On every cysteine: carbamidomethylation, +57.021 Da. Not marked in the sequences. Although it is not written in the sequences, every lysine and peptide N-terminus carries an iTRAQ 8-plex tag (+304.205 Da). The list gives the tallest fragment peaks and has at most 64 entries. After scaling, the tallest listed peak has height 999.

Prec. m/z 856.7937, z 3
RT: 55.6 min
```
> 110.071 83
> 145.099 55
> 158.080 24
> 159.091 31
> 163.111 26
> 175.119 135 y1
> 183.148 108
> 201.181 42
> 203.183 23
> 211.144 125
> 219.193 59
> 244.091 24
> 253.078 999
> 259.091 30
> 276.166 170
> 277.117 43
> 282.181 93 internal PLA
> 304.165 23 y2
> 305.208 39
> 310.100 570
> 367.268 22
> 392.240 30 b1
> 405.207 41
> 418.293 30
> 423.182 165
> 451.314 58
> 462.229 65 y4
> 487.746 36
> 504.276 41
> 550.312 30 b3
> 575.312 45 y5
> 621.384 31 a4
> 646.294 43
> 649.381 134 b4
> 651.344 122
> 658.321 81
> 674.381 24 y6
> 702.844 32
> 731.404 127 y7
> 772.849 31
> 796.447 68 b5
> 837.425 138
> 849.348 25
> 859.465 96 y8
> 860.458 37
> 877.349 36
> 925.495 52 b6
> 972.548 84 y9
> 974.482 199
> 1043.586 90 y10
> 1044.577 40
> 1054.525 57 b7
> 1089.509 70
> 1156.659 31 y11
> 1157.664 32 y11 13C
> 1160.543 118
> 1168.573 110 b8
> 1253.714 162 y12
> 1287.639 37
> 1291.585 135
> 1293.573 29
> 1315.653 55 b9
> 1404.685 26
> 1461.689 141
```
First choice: STGVFEENFPLAIQGVISAER
Match confidence: 0.99
PTMs: only the fixed ones | Elemental formula: C108[13C]7H182N29[15N]O36 | Calculated mass: 2567.3538 Da | Error: +2.1 ppm | Organism: Penaeus vannamei | Cleavage: one end was not made by the enzyme

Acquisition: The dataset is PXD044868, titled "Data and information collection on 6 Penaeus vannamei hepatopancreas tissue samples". Sample species: Penaeus vannamei. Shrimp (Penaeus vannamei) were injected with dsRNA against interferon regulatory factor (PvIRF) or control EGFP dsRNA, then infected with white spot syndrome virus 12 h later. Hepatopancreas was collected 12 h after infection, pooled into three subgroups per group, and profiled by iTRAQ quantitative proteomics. Experimental condition: material: hepatopancreas; treatment: white spot syndrome virus infection; time: 12 h post infection. Proteolytic enzyme: trypsin. Acquisition was done on Q Exactive HF.